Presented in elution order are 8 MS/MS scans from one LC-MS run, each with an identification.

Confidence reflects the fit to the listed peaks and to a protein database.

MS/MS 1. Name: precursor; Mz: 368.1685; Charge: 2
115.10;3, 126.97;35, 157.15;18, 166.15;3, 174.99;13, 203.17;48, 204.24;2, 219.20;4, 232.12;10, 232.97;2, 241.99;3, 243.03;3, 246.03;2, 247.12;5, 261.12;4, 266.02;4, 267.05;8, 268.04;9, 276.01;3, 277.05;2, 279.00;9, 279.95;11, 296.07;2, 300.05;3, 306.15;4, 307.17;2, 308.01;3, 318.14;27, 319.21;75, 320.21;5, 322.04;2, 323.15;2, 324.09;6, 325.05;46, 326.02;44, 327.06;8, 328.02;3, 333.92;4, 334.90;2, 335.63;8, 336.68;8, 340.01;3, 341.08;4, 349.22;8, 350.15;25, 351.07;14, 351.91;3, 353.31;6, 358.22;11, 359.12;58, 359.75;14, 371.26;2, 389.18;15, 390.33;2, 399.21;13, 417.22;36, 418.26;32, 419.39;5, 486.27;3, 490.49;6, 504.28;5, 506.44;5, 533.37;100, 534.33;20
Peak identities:
157.15 → y1-H2O
174.99 → a2 or y1
203.17 → b2
232.12 → y2
300.05 → b3-H2O
318.14 → b3
319.21 → y3
359.12 → parent-H2O^2
389.18 → a4
399.21 → b4-H2O
417.22 → b4
418.26 → y4
419.39 → y4+i
486.27 → b5-H2O
504.28 → b5
533.37 → y5
534.33 → y5+i
What it could be:
1. SDDVSGR	confident
Mods: none; Monoisotopic mass: 734.3195 Da; Mass error: +4.0 ppm

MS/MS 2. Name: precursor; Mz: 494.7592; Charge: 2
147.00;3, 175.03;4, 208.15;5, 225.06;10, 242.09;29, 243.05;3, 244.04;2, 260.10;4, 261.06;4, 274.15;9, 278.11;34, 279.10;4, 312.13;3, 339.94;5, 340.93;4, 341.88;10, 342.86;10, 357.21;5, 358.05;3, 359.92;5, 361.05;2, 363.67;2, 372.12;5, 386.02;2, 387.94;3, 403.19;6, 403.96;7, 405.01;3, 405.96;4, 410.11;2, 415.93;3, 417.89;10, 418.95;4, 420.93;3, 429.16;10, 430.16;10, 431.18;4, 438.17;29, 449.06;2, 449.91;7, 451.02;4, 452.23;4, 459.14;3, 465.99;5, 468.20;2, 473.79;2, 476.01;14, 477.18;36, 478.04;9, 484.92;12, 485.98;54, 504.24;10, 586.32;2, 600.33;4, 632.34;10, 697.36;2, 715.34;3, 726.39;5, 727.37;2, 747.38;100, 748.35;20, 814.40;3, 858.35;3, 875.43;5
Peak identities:
175.03 → y1
225.06 → b2-NH3
242.09 → b2
274.15 → y2
357.21 → b3
403.19 → y3
429.16 → y7-H2O^2
438.17 → y7^2
468.20 → b4-NH3
485.98 → parent-H2O^2
504.24 → y4
586.32 → b5
632.34 → y5
697.36 → b6-H2O
715.34 → b6
747.38 → y6
748.35 → y6+i
814.40 → b7
858.35 → y7-NH3
875.43 → y7
What it could be:
1. IQDQTEVR	confident
Mods: none; Monoisotopic mass: 987.4985 Da; Mass error: +5.4 ppm

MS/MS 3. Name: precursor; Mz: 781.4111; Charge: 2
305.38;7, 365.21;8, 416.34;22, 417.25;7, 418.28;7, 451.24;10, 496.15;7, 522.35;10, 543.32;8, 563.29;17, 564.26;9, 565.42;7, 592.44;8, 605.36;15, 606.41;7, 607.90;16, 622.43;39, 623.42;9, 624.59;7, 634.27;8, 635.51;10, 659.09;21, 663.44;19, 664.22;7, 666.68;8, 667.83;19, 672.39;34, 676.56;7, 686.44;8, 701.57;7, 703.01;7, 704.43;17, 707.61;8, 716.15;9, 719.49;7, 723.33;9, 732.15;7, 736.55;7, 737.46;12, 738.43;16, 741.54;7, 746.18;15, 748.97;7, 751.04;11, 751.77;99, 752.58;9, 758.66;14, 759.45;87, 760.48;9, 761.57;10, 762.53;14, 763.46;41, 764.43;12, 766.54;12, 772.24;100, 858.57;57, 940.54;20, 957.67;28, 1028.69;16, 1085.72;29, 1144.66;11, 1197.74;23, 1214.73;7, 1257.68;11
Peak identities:
305.38 → y3
418.28 → y4
543.32 → y11^2
565.42 → y5
605.36 → b6
606.41 → b6+i
607.90 → y12^2
622.43 → y6
623.42 → y6+i
672.39 → y13^2
686.44 → b7-H2O
704.43 → b7
741.54 → y7-H2O
746.18 → y14^2
759.45 → y7
760.48 → y7+i
772.24 → parent-H2O^2
858.57 → y8
940.54 → b9
957.67 → y9
1028.69 → y10
1085.72 → y11
1144.66 → b11
1197.74 → y12-NH3
1214.73 → y12
1257.68 → b12
What it could be:
1. AFEEGAVVHGFLTGK	confident
Mods: none; Monoisotopic mass: 1560.7936 Da; Mass error: +9.0 ppm

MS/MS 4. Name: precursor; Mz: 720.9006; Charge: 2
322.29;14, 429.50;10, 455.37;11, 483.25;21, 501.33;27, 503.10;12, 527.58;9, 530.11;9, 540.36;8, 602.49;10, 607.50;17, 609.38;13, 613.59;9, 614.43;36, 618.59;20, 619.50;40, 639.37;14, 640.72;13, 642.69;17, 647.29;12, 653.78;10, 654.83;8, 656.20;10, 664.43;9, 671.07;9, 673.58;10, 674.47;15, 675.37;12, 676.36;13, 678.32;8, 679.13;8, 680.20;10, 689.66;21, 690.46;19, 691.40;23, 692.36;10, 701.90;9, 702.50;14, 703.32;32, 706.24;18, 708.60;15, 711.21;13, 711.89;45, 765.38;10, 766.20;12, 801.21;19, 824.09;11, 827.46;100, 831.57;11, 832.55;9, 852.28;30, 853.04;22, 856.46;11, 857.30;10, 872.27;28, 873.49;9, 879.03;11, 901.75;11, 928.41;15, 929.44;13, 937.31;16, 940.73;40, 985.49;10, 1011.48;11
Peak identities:
483.25 → y5-H2O
501.33 → y5
614.43 → y6
711.89 → parent-H2O^2
827.46 → b8
940.73 → b9
1011.48 → b10
What it could be:
1. LLGMPEGEIAALAR	probable
Mods: none; Monoisotopic mass: 1439.7806 Da; Mass error: +4.2 ppm

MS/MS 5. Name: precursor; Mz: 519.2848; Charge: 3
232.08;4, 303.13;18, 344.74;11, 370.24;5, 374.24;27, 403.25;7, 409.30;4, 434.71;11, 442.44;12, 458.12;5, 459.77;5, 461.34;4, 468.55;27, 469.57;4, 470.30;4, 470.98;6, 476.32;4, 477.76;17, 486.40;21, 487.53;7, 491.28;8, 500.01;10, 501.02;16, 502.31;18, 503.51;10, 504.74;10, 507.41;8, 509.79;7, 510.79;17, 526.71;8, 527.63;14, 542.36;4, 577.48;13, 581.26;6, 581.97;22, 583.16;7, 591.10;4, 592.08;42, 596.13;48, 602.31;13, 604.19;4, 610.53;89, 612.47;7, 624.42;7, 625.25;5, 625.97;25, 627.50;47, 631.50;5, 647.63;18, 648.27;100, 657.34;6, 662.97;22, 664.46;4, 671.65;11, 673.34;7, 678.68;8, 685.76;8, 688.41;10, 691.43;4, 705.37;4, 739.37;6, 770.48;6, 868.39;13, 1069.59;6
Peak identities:
232.08 → y2
303.13 → y3
374.24 → y4
442.44 → b8^2
470.30 → y5-NH3
477.76 → b9^2
592.08 → b11^2
602.31 → y6
627.50 → b12^2
657.34 → b6
662.97 → b13^2
673.34 → y7
691.43 → b14^2
770.48 → b7
1069.59 → b10
What it could be:
1. ISPTEEIIADIAAGR	probable
Mods: none; Monoisotopic mass: 1554.8253 Da; Mass error: +4.6 ppm

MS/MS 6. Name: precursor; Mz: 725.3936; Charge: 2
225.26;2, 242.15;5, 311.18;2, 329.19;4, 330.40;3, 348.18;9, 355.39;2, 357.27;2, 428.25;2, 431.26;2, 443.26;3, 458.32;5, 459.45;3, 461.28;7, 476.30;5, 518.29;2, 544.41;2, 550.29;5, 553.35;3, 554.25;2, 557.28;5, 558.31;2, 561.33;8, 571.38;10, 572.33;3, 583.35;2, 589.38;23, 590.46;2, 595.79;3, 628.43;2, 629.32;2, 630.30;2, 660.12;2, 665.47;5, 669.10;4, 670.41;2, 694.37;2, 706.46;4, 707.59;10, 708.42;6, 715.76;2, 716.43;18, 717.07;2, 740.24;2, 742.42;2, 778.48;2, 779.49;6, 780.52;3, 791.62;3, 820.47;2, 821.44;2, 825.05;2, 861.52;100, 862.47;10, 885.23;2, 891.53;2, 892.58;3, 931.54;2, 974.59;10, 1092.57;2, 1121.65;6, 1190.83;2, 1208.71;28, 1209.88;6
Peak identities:
242.15 → b2
311.18 → b3-H2O
329.19 → b3
431.26 → y7^2
458.32 → b4-H2O
476.30 → b4
550.29 → y4
571.38 → b5-H2O
589.38 → b5
590.46 → b5+i
665.47 → y5
716.43 → parent-H2O^2
861.52 → y7
862.47 → y7+i
974.59 → y8
1121.65 → y9
1208.71 → y10
1209.88 → y10+i
What it could be:
1. IQSFIPVDDFLR	confident
Mods: none; Monoisotopic mass: 1448.7664 Da; Mass error: +4.3 ppm

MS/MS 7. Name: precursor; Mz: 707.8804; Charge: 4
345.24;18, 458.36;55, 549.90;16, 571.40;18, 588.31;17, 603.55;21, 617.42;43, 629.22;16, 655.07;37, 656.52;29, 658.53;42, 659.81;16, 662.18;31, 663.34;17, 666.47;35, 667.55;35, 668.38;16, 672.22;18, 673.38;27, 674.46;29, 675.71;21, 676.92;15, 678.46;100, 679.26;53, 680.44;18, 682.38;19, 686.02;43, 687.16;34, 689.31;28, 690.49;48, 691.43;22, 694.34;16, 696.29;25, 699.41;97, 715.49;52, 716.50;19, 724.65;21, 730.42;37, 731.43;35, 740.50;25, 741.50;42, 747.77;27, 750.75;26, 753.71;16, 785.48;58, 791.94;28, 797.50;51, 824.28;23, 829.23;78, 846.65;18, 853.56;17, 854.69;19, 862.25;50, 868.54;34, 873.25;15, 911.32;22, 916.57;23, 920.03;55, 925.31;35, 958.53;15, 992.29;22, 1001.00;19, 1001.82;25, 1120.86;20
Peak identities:
345.24 → y3
458.36 → y4
571.40 → y5
658.53 → y6
715.49 → y7
716.50 → y7+i
797.50 → b8
846.65 → b17-H2O^2
868.54 → b9
1001.00 → b20^2
What it could be:
1. LLTAGPFPAVDRDDPGSAGYLGSLIVAR	probable
Mods: none; Monoisotopic mass: 2827.4868 Da; Mass error: +2.0 ppm

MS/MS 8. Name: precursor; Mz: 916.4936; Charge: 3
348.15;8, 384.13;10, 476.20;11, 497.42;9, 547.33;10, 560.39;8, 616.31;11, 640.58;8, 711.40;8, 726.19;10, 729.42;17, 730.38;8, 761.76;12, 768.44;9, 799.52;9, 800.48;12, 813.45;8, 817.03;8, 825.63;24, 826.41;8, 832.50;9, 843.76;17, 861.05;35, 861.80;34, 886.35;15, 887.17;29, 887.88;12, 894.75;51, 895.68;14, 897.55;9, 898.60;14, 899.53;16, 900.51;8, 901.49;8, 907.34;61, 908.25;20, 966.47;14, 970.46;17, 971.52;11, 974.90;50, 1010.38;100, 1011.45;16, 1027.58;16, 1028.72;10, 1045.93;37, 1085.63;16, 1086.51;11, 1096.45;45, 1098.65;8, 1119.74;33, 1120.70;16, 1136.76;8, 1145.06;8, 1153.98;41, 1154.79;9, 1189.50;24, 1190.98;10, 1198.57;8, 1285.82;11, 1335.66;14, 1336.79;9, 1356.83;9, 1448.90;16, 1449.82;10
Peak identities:
560.39 → y11^2
711.40 → b8-H2O
726.19 → y14^2
729.42 → b8
730.38 → b8+i
761.76 → y15^2
800.48 → b9
825.63 → y16^2
861.05 → y17^2
974.90 → y19^2
1010.38 → y20^2
1027.58 → b11
1028.72 → b11+i
1045.93 → y21^2
1096.45 → y22^2
1098.65 → b12
1119.74 → y11
1120.70 → y11+i
1153.98 → y23^2
1189.50 → y24^2
1285.82 → y13-H2O
What it could be:
1. LADAADTAAQVAQAFLAPIAAALAEHAR	probable
Mods: none; Monoisotopic mass: 2746.4402 Da; Mass error: +6.8 ppm

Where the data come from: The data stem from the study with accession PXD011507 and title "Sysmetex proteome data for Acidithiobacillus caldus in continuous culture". Organism(s): Acidithiobacillus caldus. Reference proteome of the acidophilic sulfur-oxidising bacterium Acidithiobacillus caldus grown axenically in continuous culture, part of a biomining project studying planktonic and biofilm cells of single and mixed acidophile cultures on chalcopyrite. Sample details: strain: DSM 8584; genome: GCF_000175575.2; setting: axenic continuous culture, 38 °C; medium: Mackintosh basal salt medium with 5 mM potassium tetrathionate, pH 2.0. The protease here was trypsin. Instrument: LTQ Orbitrap Elite; fragmentation: CID. Fragments were measured at unit resolution, so match them within 0.5 m/z.